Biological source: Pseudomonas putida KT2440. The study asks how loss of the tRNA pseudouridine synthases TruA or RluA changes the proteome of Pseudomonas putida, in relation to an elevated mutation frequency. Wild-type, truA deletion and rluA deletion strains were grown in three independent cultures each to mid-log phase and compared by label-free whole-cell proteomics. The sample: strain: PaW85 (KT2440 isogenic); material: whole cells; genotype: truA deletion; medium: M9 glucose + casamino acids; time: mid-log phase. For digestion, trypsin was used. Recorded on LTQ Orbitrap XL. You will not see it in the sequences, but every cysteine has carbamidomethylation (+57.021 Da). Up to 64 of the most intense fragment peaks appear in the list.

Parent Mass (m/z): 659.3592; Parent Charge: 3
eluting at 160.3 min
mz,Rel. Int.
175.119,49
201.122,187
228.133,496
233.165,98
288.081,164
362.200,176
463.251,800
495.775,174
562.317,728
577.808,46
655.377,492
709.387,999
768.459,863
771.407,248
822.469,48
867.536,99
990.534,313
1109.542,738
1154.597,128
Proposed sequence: IGEKVQLVGDDLFVTNTK, 0.90
Chemical formula: C88H146N22O29 | Precursor mass error: -3.5 ppm | Explained intensity: 87% | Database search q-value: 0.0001 | Source protein: Enolase (eno, Q88MF9) | Position in protein: 307-324 | Organism: Pseudomonas putida
Ions assigned: 362.200 y3; 463.251 y4; 562.317 y5; 709.387 y6; 822.469 y7; 1109.542 y10; 655.377 b6; 768.459 b7; 867.536 b8; 1154.597 b11; 577.808 b11²⁺; 201.122 int VT; 228.133 int VQ; 288.081 int GDD